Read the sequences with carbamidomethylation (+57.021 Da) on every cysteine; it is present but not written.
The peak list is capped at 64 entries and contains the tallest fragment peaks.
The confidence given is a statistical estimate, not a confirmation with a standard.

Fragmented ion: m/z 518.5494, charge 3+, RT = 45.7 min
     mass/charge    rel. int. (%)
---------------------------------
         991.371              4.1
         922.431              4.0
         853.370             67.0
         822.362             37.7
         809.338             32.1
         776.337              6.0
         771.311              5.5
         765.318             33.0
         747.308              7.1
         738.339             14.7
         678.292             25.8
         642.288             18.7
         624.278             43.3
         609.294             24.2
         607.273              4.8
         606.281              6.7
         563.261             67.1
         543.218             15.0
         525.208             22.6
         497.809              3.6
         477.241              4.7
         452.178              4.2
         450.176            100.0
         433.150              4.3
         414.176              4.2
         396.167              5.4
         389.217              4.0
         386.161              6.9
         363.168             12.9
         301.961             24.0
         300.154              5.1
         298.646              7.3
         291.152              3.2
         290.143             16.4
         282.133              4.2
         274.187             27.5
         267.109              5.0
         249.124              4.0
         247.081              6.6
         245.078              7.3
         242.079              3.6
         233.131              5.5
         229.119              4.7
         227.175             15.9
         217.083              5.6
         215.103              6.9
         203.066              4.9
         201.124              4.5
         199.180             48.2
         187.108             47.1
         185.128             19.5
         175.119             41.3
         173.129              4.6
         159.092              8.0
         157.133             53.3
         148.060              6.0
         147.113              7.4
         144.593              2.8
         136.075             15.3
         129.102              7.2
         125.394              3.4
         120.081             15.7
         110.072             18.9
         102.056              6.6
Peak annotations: 102.056 [a1] | 110.072 [imm H] | 120.081 [imm F] | 175.119 [y1] | 201.124 [int EV-28] | 203.066 [int SD] | 229.119 [int EV] | 249.124 [a2] | 267.109 [int HE] | 282.133 [y4(2+)] | 290.143 [y2] | 386.161 [b6-18(2+)] | 396.167 [b3-18] | 414.176 [b3] | 433.150 [y3-17] | 450.176 [y3] | 525.208 [b4-18] | 543.218 [b4] | 563.261 [y4] | 624.278 [b5-18] | 642.288 [b5] | 678.292 [y5] | 747.308 [y6-18] | 765.318 [y6] | 771.311 [b6-18] | 991.371 [b8]
Best candidate: EFHEVM[Oxidation]SDICDR
Probability correct: 99%
Modified residues: oxidation on M6 | Formula: C63H96N18O24S2 | Precursor error: -1.5 ppm | Share of listed intensity explained: 46% | Bond coverage: 9 of 11
Probable second peptide in the scan: ALDEGYDVR (2+, m/z 519.25): 185.128 [b2] | 274.187 [y2] | 300.154 [b3] | 609.294 [y5] | 738.339 [y6] | 853.370 [y7]

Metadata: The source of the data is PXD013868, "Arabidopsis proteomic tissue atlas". Source species: Arabidopsis thaliana. Experimental condition: strain: Columbia-0; genotype: wild type. The protease here was trypsin. Fragment spectra were generated by HCD and measured on Q Exactive HF.